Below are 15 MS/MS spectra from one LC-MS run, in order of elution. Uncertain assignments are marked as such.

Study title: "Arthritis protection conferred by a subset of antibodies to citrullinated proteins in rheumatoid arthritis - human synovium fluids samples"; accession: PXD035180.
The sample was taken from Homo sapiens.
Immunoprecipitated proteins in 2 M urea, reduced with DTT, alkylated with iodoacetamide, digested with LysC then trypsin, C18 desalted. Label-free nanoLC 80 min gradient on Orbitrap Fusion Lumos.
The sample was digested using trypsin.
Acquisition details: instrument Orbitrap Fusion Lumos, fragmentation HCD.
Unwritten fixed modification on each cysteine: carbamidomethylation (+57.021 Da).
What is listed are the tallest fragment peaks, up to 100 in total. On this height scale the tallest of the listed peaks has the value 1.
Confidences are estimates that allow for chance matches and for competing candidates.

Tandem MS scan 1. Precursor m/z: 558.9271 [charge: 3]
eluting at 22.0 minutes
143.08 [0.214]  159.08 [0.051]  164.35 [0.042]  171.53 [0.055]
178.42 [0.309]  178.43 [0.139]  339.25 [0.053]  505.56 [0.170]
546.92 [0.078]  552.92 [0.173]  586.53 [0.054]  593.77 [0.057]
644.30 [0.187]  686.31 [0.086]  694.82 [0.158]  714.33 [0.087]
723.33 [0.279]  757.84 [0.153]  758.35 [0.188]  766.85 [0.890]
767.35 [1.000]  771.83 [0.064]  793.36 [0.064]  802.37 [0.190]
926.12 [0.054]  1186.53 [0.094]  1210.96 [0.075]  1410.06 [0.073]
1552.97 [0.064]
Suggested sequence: AASGTTGTYQEW[Dioxidation]KDK
Match probability: 0.35
Not ruled out: none
Peak labels: 143.08 -> b2, 159.08 -> AS internal, 552.92 -> p-18^3+, 593.77 -> y9^2+, 644.30 -> y10^2+, 686.31 -> y11-17^2+, 694.82 -> y11^2+, 714.33 -> y12-18^2+, 723.33 -> y12^2+, 757.84 -> y13-18^2+, 758.35 -> y13-18^2+ M+1, 766.85 -> y13^2+, 767.35 -> y13^2+ M+1, 793.36 -> y14-18^2+, 802.37 -> y14^2+, 1186.53 -> y9

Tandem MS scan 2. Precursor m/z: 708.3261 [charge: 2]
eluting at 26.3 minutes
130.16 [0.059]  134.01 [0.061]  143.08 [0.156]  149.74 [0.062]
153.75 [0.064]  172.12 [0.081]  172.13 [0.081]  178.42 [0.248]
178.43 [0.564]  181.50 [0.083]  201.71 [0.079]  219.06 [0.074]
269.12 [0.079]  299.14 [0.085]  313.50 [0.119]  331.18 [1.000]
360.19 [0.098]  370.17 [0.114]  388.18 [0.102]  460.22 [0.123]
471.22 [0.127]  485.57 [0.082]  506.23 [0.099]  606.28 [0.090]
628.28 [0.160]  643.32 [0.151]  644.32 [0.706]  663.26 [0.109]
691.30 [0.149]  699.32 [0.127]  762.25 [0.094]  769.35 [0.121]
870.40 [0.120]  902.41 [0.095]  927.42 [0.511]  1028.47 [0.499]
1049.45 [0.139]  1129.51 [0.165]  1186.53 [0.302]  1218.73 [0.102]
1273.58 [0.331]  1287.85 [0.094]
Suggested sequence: AASGTTGTYQEW[Oxidation]K
Match probability: 0.75
Not ruled out: none
Peak labels: 143.08 -> b2, 269.12 -> b4-18, 331.18 -> y2-18, 360.19 -> a5, 370.17 -> b5-18, 388.18 -> b5, 460.22 -> y3-18, 471.22 -> b6-18, 506.23 -> y8-17^2+, 606.28 -> y4, 628.28 -> y11-18^2+, 699.32 -> p-18^2+, 769.35 -> y5, 870.40 -> y6, 927.42 -> y7, 1028.47 -> y8, 1049.45 -> b11-18, 1129.51 -> y9, 1186.53 -> y10, 1273.58 -> y11

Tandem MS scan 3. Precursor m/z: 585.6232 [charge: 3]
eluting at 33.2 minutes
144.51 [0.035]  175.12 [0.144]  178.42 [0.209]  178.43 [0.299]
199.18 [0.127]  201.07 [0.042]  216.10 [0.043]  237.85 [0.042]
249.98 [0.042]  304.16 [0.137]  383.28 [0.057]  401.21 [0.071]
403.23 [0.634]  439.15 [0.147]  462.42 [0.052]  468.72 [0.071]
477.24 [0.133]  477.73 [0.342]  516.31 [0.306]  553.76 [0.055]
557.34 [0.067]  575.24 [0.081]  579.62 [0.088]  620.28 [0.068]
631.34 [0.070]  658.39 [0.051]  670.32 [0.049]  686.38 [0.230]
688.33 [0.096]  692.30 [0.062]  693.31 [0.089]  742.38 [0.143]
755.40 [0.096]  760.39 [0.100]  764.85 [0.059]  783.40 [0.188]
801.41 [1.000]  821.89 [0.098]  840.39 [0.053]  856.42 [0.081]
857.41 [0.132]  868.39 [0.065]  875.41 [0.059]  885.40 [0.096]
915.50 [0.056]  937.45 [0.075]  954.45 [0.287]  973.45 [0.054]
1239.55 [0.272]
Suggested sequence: IIRSSEDPN[Ammonia-loss]EDIVER
Match probability: 0.75
Not ruled out: none
Peak labels: 175.12 -> y1, 199.18 -> a2, 304.16 -> y2, 383.28 -> b3, 401.21 -> b7^2+, 403.23 -> y3, 439.15 -> EDPN[Ammonia-loss] internal, 468.72 -> y8-18^2+, 477.73 -> y8^2+, 516.31 -> y4, 553.76 -> b10-18^2+, 557.34 -> b5, 579.62 -> p-18^3+, 620.28 -> b11^2+, 631.34 -> y5, 658.39 -> a6, 686.38 -> b6, 742.38 -> y6-18, 760.39 -> y6, 764.85 -> y13^2+, 783.40 -> b7-18, 801.41 -> b7, 857.41 -> y7, 954.45 -> y8, 1239.55 -> b11

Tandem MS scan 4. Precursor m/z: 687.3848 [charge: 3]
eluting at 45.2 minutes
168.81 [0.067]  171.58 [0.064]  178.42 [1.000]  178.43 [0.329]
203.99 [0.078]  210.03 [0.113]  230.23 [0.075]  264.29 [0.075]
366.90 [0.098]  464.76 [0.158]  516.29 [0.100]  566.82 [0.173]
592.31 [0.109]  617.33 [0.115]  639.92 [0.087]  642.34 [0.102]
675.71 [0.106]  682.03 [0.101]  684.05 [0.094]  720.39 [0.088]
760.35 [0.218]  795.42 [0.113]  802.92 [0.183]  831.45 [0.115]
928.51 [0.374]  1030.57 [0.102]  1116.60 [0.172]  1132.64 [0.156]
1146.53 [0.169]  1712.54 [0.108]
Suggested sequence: YTKKVPQVSTPTLVEVS[Formyl]R
Match probability: 0.35
Not ruled out: none
Peak labels: 464.76 -> y8^2+, 566.82 -> b10^2+, 617.33 -> y5, 831.45 -> y7, 928.51 -> y8, 1030.57 -> p^2+, 1116.60 -> y10, 1132.64 -> b10

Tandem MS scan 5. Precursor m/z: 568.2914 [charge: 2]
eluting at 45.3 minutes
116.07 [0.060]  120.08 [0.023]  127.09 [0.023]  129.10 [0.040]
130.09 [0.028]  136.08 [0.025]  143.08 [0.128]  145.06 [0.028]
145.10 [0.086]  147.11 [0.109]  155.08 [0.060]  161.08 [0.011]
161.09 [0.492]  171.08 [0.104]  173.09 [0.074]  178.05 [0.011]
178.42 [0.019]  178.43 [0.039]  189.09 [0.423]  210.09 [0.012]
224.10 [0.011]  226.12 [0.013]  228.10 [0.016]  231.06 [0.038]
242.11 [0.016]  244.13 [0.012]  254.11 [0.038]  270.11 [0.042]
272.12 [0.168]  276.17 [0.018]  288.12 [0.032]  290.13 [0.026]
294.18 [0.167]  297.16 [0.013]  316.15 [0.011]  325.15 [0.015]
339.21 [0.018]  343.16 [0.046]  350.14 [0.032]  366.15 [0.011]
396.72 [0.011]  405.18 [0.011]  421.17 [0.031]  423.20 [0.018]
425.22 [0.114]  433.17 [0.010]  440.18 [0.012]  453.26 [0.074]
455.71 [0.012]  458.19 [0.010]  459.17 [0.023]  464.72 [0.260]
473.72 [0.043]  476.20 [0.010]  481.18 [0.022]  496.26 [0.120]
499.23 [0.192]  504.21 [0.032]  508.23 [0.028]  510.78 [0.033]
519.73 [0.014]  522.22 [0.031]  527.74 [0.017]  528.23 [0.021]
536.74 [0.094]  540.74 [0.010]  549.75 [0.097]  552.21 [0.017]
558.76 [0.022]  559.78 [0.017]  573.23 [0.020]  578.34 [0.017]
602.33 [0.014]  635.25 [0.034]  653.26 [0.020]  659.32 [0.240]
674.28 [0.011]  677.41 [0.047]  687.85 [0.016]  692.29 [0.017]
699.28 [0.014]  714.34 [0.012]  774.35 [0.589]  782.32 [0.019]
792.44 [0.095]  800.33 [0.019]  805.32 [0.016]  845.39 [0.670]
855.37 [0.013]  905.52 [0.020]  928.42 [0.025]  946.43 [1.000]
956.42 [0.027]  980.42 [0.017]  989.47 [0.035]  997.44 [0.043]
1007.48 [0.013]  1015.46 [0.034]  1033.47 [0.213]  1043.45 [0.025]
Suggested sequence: DDIDVRFQK
Match probability: 0.85
Not ruled out: none
Calculated monoisotopic mass: 1134.5669 Da | Source protein: Apolipoprotein B-100 (APOB, P04114)
Peak labels: 120.08 -> F immonium, 129.10 -> y1-18, 130.09 -> y1-17, 147.11 -> y1, 231.06 -> b2, 316.15 -> a3, 339.21 -> y5^2+, 396.72 -> y6^2+, 453.26 -> y7^2+, 459.17 -> b4, 510.78 -> y8^2+, 559.78 -> p-17^2+, 578.34 -> y4, 677.41 -> y5, 714.34 -> b6, 792.44 -> y6, 905.52 -> y7, 989.47 -> b8

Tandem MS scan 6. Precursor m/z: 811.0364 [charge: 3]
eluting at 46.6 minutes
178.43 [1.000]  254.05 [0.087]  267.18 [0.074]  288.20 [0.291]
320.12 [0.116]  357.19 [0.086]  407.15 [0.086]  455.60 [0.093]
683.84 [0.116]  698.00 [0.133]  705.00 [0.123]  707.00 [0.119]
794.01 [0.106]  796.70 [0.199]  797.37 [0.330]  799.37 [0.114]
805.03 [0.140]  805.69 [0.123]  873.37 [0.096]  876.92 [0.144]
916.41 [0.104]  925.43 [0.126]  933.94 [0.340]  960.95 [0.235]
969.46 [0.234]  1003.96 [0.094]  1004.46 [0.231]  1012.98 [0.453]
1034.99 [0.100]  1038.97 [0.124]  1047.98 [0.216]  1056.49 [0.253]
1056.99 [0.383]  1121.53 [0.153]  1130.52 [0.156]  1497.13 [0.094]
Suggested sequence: GDFSSANNR[Deamidated]DNTYNRVSEDLR
Match probability: 0.90
Not ruled out: none
Calculated monoisotopic mass: 2430.0796 Da | Source protein: Fibrinogen alpha chain (FGA, P02671)
Peak labels: 288.20 -> y2, 320.12 -> b3, 407.15 -> b4, 683.84 -> y11^2+, 805.03 -> p-18^3+, 876.92 -> y14^2+, 925.43 -> y15-17^2+, 933.94 -> y15^2+, 960.95 -> y16-17^2+, 969.46 -> y16^2+, 1003.96 -> y17-18^2+, 1004.46 -> y17-17^2+, 1012.98 -> y17^2+, 1047.98 -> y18-17^2+, 1056.49 -> y18^2+, 1056.99 -> y18^2+ M+1

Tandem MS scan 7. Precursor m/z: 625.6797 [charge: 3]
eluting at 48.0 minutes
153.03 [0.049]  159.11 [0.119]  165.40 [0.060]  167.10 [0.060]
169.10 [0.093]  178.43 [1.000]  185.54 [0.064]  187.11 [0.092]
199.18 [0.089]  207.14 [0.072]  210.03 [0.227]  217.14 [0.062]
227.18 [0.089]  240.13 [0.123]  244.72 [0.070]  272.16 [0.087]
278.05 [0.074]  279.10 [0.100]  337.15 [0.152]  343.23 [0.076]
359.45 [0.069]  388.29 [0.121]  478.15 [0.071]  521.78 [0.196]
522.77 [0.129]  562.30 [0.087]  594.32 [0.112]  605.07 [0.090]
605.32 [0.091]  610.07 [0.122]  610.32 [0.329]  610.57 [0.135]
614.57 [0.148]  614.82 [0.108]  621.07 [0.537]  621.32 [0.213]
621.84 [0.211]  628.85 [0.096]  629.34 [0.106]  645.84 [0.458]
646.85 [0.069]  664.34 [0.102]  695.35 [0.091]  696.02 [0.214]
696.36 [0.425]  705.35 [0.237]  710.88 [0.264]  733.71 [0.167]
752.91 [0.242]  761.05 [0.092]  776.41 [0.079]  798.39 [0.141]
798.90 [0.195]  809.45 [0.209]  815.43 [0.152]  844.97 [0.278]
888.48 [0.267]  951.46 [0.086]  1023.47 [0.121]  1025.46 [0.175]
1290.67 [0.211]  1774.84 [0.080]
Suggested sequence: VSALLTPAEQTGTW[Dioxidation]KLK
Match probability: 0.35
Not ruled out: none
Peak labels: 159.11 -> a2, 169.10 -> b2-18, 187.11 -> b2, 240.13 -> b3-18, 272.16 -> SAL internal, 388.29 -> y3, 645.84 -> y11^2+, 696.36 -> y12^2+, 752.91 -> y13^2+, 809.45 -> y14^2+, 844.97 -> y15^2+, 888.48 -> y16^2+, 1290.67 -> y11

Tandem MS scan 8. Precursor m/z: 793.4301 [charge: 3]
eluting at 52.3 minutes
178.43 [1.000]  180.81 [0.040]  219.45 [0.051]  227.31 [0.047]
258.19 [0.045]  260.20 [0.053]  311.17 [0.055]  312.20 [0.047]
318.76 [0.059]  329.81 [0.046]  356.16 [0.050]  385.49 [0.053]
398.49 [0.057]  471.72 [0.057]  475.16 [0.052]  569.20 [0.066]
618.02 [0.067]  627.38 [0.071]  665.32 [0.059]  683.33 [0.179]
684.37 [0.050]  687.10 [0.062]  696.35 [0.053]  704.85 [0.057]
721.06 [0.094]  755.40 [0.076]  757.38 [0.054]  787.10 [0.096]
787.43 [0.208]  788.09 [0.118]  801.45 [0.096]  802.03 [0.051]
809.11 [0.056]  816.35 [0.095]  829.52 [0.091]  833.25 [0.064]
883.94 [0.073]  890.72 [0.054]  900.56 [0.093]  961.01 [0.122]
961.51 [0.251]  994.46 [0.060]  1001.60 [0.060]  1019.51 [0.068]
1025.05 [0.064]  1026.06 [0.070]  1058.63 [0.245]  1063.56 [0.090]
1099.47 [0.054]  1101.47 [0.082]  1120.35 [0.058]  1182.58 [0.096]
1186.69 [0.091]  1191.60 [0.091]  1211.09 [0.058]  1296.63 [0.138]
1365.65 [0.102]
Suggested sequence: ISQKGLDYASQQGTAALQKELK selected as M+1
Match probability: 0.90
Not ruled out: none
Calculated monoisotopic mass: 2376.2649 Da | Source protein: Bactericidal permeability-increasing protein (BPI, P17213)
Peak labels: 260.20 -> y2, 311.17 -> b3-18, 627.38 -> b6, 755.40 -> y21^3+, 787.10 -> p-18^3+, 787.43 -> p-17^3+, 829.52 -> y7, 900.56 -> y8, 961.01 -> y18^2+, 961.51 -> y18^2+ M+1, 1001.60 -> y9, 1025.05 -> y19^2+, 1058.63 -> y10, 1063.56 -> b10, 1186.69 -> y11, 1191.60 -> b11

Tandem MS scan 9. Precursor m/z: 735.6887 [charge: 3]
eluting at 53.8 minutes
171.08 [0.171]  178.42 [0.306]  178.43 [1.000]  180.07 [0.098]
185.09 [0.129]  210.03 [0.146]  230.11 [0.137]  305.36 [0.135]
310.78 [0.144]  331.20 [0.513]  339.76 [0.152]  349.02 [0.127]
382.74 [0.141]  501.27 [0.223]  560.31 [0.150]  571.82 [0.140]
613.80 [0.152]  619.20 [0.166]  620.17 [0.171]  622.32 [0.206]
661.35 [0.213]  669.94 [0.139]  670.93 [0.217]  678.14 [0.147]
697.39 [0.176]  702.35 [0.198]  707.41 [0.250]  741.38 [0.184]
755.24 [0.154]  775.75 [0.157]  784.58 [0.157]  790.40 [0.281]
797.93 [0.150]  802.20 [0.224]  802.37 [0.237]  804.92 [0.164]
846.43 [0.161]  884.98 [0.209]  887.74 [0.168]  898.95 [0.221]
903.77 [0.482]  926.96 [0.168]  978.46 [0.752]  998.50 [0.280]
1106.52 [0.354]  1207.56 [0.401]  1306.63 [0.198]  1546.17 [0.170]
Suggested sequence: DWKVDGTPVTQGMETTQPSK
Match probability: 0.90
Not ruled out: none
Calculated monoisotopic mass: 2204.0419 Da
Peak labels: 331.20 -> y3, 560.31 -> y5, 661.35 -> y6, 702.35 -> y13^2+, 790.40 -> y7, 802.37 -> b7, 978.46 -> y9, 998.50 -> b9, 1106.52 -> y10, 1207.56 -> y11, 1306.63 -> y12

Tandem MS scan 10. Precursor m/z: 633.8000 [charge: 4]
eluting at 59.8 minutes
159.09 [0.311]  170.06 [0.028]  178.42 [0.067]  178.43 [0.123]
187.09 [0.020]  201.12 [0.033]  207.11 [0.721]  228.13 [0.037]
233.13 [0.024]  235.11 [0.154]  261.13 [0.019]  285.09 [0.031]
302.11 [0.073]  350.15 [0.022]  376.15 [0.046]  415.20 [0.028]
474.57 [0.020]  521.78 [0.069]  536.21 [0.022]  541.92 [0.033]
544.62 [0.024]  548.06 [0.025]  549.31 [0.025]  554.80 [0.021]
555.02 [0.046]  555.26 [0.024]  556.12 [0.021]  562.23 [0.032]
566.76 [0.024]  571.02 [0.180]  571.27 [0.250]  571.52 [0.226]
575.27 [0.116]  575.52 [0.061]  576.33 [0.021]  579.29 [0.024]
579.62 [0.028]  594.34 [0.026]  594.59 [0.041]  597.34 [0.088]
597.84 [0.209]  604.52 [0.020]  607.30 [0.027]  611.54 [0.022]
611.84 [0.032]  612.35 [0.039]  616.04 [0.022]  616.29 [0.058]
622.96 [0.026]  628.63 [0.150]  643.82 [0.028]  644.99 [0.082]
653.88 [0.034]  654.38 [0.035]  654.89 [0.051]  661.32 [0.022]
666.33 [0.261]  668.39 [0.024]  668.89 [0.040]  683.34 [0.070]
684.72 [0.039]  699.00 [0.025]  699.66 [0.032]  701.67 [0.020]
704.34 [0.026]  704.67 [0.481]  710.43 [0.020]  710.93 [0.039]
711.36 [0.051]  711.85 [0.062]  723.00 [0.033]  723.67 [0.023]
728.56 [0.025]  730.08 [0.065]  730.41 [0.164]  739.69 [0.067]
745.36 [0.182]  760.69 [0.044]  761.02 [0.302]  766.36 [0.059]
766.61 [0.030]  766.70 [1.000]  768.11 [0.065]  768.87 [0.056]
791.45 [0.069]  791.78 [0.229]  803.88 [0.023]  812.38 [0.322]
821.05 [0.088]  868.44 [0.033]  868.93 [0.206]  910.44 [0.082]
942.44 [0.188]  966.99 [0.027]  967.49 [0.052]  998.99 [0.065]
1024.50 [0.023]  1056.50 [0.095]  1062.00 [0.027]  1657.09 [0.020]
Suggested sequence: AYWDIM[Oxidation]ISNHQN[Deamidated]SNRYLYAR
Match probability: 0.80
Not ruled out: AYWDIM[Oxidation]ISN[Deamidated]HQNSNRYLYAR [0.10]
Source protein: Serum amyloid A-4 protein (SAA4, P35542)
Peak labels for the first candidate: 159.09 -> W immonium, 201.12 -> IS internal, 207.11 -> a2, 233.13 -> IM[Oxidation]-28 internal, 235.11 -> b2, 261.13 -> IM[Oxidation] internal, 302.11 -> WD internal, 350.15 -> YW internal, 376.15 -> DIM[Oxidation] internal, 415.20 -> WDI internal, 521.78 -> y8^2+, 536.21 -> b4, 541.92 -> y13^3+, 562.23 -> WDIM[Oxidation] internal, 575.27 -> y18^4+, 575.52 -> y18^4+ M+1, 579.29 -> y9^2+, 579.62 -> y14^3+, 616.04 -> y19^4+, 616.29 -> y19^4+ M+1, 628.63 -> y15^3+, 666.33 -> y16^3+, 704.67 -> y17^3+, 711.85 -> y11^2+, 766.70 -> y18^3+, 768.87 -> y12^2+, 803.88 -> y13-17^2+, 812.38 -> y13^2+, 821.05 -> y19^3+, 868.93 -> y14^2+, 910.44 -> y15-64^2+, 942.44 -> y15^2+, 966.99 -> y16-64^2+, 967.49 -> y16-64^2+ M+1, 998.99 -> y16^2+, 1024.50 -> y17-64^2+, 1056.50 -> y17^2+

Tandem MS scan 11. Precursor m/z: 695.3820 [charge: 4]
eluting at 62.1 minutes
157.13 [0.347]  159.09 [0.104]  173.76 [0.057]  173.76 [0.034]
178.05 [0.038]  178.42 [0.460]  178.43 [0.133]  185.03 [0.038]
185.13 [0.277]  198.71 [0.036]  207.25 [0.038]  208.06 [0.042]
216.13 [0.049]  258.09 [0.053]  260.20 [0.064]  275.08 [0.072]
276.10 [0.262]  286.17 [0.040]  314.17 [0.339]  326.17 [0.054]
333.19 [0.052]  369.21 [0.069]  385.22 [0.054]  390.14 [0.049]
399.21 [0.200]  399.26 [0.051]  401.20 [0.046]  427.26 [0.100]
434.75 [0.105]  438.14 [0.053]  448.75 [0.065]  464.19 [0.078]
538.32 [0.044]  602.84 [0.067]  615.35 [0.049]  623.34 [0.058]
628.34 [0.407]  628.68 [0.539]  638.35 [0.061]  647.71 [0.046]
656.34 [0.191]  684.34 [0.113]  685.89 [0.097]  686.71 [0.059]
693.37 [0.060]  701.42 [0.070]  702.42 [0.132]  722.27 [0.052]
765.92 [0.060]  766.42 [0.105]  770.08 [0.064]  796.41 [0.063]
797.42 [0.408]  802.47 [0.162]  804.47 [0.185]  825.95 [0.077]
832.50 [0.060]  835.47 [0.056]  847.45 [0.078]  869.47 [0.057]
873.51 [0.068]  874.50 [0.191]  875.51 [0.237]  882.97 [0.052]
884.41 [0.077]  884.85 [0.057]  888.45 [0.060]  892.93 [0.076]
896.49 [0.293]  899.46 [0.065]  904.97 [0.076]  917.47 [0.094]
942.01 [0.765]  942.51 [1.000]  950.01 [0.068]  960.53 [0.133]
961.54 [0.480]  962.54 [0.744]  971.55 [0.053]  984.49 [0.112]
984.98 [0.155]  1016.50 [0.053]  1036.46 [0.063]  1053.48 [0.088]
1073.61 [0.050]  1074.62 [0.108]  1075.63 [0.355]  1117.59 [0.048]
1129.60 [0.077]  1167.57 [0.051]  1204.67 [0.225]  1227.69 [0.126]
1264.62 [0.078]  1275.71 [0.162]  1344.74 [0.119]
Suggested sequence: unknown

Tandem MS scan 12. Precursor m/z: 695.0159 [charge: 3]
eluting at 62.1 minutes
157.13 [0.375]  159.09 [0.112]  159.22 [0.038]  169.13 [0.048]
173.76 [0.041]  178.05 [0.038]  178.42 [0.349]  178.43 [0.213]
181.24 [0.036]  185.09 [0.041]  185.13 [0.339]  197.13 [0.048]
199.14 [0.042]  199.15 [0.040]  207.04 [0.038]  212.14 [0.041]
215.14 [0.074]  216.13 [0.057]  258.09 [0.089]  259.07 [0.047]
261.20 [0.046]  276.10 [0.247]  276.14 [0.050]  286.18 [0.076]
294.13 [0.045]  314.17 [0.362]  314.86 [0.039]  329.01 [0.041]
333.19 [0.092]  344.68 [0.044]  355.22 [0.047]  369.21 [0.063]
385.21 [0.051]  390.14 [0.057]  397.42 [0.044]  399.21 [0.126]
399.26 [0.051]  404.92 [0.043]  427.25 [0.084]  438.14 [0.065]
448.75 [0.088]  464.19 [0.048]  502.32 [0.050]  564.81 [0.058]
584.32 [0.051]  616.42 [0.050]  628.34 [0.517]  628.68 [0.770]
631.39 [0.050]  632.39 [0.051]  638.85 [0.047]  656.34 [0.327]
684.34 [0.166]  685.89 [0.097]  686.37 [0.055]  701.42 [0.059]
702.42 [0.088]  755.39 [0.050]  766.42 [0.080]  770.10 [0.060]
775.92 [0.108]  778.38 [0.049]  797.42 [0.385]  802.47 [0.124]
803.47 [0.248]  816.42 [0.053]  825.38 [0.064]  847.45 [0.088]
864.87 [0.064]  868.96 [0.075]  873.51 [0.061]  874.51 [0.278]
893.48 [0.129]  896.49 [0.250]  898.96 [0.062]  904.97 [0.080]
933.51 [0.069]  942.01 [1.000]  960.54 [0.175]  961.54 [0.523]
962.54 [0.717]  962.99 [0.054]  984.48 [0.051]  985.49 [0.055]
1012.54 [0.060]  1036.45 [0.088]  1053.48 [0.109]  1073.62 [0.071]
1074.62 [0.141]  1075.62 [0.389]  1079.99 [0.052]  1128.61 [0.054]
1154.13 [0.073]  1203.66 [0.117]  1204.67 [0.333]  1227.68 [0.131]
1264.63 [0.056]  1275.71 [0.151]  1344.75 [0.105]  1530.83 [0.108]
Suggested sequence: AITTR[Deamidated]SGQTLSKVWYNCP
Match probability: 0.90
Not ruled out: none
Calculated monoisotopic mass: 2082.0204 Da | Source protein: Proteoglycan 4 (PRG4, Q92954)
Peak labels: 157.13 -> a2, 159.09 -> W immonium, 185.13 -> b2, 258.09 -> y2-18, 276.10 -> y2, 286.18 -> b3, 344.68 -> b7^2+, 369.21 -> b4-18, 390.14 -> y3, 816.42 -> b8, 847.45 -> b15^2+, 984.48 -> b17^2+, 1012.54 -> b10-18, 1036.45 -> y8-17, 1053.48 -> y8, 1227.68 -> b12-18, 1344.75 -> b13, 1530.83 -> b14

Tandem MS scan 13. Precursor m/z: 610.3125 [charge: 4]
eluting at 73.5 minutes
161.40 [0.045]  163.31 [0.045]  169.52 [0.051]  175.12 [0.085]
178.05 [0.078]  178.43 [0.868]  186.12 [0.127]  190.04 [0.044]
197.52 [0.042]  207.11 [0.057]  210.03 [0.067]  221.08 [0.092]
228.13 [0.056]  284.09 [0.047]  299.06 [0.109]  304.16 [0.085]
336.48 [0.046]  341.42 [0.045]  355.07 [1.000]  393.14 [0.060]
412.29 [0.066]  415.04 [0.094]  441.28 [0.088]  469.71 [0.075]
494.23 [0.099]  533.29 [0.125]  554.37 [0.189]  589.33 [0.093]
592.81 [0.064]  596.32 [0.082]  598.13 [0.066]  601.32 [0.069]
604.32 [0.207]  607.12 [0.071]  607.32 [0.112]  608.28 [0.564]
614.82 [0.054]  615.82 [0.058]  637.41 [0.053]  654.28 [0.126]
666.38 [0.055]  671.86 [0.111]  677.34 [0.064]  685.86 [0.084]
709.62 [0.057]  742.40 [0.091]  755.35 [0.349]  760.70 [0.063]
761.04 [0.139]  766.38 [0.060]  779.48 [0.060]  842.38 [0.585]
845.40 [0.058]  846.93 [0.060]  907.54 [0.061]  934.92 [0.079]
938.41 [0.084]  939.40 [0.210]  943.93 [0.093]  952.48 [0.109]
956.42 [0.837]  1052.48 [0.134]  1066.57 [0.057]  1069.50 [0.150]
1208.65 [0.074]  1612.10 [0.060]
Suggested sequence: AALGKLPQQANDYLNSFNWER selected as M+3
Match probability: 0.90
Not ruled out: none
Calculated monoisotopic mass: 2434.2030 Da | Source protein: Apolipoprotein B-100 (APOB, P04114)
Peak labels: 175.12 -> y1, 304.16 -> y2, 441.28 -> b5, 554.37 -> b6, 604.32 -> b12^2+, 677.34 -> b13-17^2+, 685.86 -> b13^2+, 742.40 -> b14^2+, 907.54 -> b9

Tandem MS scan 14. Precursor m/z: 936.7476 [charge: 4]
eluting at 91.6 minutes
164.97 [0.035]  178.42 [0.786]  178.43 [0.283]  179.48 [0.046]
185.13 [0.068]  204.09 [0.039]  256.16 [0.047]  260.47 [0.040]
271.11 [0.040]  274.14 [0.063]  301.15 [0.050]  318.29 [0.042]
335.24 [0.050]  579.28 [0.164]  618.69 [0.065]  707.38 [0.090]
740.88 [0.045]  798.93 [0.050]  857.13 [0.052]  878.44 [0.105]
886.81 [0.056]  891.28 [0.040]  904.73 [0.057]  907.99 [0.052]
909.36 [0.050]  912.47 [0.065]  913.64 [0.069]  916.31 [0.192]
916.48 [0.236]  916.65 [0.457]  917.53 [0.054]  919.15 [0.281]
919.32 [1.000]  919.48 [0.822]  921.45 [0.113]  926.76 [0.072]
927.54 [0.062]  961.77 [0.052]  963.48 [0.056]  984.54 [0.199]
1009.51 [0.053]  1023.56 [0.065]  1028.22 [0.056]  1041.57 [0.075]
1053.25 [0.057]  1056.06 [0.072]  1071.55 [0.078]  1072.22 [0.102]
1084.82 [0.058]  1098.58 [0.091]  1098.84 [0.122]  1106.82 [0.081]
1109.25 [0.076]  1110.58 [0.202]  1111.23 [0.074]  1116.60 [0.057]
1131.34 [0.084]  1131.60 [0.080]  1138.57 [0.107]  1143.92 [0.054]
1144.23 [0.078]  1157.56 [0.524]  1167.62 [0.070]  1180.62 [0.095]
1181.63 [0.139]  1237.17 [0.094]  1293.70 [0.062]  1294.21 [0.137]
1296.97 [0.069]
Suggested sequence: LAAYLM[Oxidation]LMRSPSQADINKIVQILPWEQNEQVK selected as M+1
Match probability: 0.30
Not ruled out: LAAYLMLM[Oxidation]RSPSQADINKIVQILPWEQNEQVK selected as M+1 [0.25]
Peak labels for the first candidate: 185.13 -> b2, 256.16 -> b3, 579.28 -> y9^2+, 917.53 -> y15-18^2+, 1116.60 -> b20^2+, 1157.56 -> y9, 1180.62 -> b21^2+, 1237.17 -> b22^2+, 1293.70 -> b23^2+, 1294.21 -> b23^2+ M+1

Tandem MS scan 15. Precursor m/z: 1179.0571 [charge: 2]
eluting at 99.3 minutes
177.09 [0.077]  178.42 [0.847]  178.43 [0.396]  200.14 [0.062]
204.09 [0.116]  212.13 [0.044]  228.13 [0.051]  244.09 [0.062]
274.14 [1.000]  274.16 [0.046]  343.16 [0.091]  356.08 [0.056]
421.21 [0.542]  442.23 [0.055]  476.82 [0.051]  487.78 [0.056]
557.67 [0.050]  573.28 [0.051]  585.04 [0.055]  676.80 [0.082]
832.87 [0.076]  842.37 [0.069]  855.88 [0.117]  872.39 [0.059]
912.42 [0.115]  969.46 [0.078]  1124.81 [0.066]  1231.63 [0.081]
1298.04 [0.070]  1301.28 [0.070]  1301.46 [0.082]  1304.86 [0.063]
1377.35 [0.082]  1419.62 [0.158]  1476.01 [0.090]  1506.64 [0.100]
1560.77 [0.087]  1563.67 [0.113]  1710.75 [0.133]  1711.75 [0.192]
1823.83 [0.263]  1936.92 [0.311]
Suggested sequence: GHIYQGSEADS[Formyl]VFSGFLIFPSA
Match probability: 0.35
Not ruled out: none
Peak labels: 177.09 -> y2, 274.14 -> y3, 421.21 -> y4, 855.88 -> b16^2+, 872.39 -> b8, 912.42 -> b17^2+, 1419.62 -> b13, 1506.64 -> b14, 1563.67 -> b15, 1710.75 -> b16, 1711.75 -> b16 M+1, 1823.83 -> b17, 1936.92 -> b18